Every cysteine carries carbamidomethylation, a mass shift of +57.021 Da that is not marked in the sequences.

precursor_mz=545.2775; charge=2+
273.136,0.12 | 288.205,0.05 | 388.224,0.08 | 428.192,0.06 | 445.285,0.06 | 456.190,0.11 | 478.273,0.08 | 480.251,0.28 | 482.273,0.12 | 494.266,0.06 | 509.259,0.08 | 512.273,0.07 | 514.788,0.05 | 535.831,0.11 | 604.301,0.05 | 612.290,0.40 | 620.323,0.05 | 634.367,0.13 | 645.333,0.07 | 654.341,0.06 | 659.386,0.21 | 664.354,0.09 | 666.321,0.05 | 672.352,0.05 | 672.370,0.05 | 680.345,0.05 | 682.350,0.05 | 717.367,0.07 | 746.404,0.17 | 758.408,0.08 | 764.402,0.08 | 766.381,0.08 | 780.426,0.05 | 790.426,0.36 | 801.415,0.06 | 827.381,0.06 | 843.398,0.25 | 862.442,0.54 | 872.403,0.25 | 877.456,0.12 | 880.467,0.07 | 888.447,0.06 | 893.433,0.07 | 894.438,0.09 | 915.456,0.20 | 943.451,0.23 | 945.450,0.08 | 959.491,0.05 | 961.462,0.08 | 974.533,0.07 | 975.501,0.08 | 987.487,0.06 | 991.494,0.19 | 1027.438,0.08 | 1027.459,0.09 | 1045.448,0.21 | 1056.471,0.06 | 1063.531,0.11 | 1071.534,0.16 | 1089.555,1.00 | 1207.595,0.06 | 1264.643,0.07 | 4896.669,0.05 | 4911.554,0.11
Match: [-17.0265]-QTGWRPYAK [near certain]
Modified residues: cyclisation to pyroglutamate on the N-terminus; Elemental formula: C51H72N14O13; Monoisotopic mass: 1088.5403 Da; Precursor error: +0.1 ppm; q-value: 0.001; Order not fixed by the main ion series: Q1-T2, G3-W4, P6-Y7
Ion assignments:
| m/z | ion |
|---|---|
| 478.273 | y4 |
| 634.367 | y5 |
| 877.456 | y7 |
| 456.190 | b4 |
| 612.290 | b5 |
| 872.403 | b7 |
| 943.451 | b8 |
| 428.192 | b7-NH3^2+ |
| 1089.555 | prec |

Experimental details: This one is from Adineta vaga. Sample details: material: whole animal soluble protein extract. Proteolysis was carried out with trypsin. Instrument: timsTOF Pro.